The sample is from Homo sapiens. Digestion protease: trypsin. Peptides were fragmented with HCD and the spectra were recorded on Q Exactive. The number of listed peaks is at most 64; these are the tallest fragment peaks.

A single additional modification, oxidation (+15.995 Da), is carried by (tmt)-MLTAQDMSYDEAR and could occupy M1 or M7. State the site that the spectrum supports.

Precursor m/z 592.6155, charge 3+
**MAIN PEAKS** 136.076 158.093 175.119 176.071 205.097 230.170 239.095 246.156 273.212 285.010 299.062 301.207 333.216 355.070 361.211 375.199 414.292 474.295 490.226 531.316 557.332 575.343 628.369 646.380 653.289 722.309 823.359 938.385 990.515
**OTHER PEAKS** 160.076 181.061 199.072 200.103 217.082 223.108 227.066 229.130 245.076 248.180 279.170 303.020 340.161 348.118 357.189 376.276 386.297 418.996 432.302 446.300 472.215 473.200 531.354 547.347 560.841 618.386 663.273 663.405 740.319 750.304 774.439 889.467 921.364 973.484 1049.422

Modification at M7 explains b1 at 361.211, b2 at 474.295 and b3 at 575.343; modification at M1 does not. Localized to M7: (tmt)-MLTAQDM(ox)SYDEAR.

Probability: 0.90
What each peak is:
- Imm-Y, 136.076
- y1-NH3, 158.093
- y1, 175.119
- internal AQ, 200.103
- internal DE-CO, 217.082
- internal DE-H2O, 227.066
- y2-NH3, 229.130
- tag ion, 230.170
- internal DE, 245.076
- y2, 246.156
- a1, 333.216
- y3-H2O, 357.189
- b1, 361.211
- y3, 375.199
- a2, 446.300
- y4-H2O, 472.215
- y4-NH3, 473.200
- b2, 474.295
- y4, 490.226
- a3, 547.347
- b3-H2O, 557.332
- b3, 575.343
- a4, 618.386
- b4-H2O, 628.369
- b4, 646.380
- y5, 653.289
- y6-H2O, 722.309
- y6, 740.319
- b5, 774.439
- y7-CH4SO, 823.359
- b6, 889.467
- y8-CH4SO, 938.385